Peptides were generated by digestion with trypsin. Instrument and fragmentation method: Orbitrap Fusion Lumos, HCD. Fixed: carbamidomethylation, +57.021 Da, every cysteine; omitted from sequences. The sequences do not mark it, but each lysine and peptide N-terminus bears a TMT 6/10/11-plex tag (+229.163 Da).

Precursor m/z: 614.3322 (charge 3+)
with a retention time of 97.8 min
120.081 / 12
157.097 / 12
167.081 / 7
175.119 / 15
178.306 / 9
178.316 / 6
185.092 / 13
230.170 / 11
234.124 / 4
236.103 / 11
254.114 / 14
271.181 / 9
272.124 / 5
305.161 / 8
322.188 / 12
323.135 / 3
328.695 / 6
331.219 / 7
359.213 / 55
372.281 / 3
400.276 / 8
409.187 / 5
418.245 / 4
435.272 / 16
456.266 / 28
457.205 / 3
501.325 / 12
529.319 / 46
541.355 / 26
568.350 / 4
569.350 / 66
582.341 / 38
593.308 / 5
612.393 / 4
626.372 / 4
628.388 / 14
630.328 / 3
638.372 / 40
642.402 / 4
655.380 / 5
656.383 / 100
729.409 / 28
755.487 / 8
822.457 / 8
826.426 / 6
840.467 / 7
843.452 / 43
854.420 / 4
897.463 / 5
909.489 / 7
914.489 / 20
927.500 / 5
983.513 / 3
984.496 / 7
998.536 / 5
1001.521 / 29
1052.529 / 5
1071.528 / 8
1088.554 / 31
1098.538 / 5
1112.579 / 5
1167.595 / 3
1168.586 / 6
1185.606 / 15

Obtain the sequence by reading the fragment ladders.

The precursor ion (m/z 614.3322, charge 3+) has a neutral mass of 1839.975 Da.

y-ion ladder, read starting at the C-terminus, from H2O plus a proton (19.018):
y1 175.119: +156.101 = R
y2 322.188: +147.069 = F
y3 435.272: +113.084 = L/I
y4 582.341: +147.069 = F
y5 729.409: +147.068 = F
y6 843.452: +114.043 = N
y7 914.489: +71.037 = A
y8 1001.521: +87.032 = S
y9 1088.554: +87.033 = S
y10 1185.606: +97.052 = P
What remains between the final y ion and the whole peptide (MH+)? 655.38 = a gap of unknown composition

Here is the b series, read from the N-terminus and starting from a proton (1.007):
b1 359.213: +358.206 = E with the terminal +229.16
b2 456.266: +97.053 = P
b3 569.350: +113.084 = L/I
b4 656.383: +87.033 = S
b6 840.467: +184.084 = tentatively P + S, order unknown
b7 927.500: +87.033 = S
b8 998.536: +71.036 = A
b9 1112.579: +114.043 = N

EPISPSSANFFLFR is the matched peptide, and its calculated mass is 1839.972 Da. The steps do not tell L from I, so the letters chosen there are not shown by the ladders.

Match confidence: 99%
Peak labels: imm(F) = 120.081 | internal SP-28 = 157.097 | internal SP-18 = 167.081 | y1 = 175.119 | internal SP = 185.092 | tag ion = 230.170 | internal SPS-18 = 254.114 | internal SPS = 272.124 | y2-17 = 305.161 | y2 = 322.188 | a1 = 331.219 | b1 = 359.213 | internal NFF = 409.187 | y3-17 = 418.245 | y3 = 435.272 | b2 = 456.266 | internal PSSAN = 457.205 | a3 = 541.355 | b3 = 569.350 | y4 = 582.341 | y10(2+) = 593.308 | a4 = 628.388 | b4-18 = 638.372 | b4 = 656.383 | y5 = 729.409 | b6-18 = 822.457 | y6-17 = 826.426 | b6 = 840.467 | y6 = 843.452 | y7-17 = 897.463 | b7-18 = 909.489 | y7 = 914.489 | b7 = 927.500 | y8-18 = 983.513 | y8-17 = 984.496 | b8 = 998.536 | y8 = 1001.521 | y9-17 = 1071.528 | y9 = 1088.554 | b9 = 1112.579 | y10-18 = 1167.595 | y10-17 = 1168.586 | y10 = 1185.606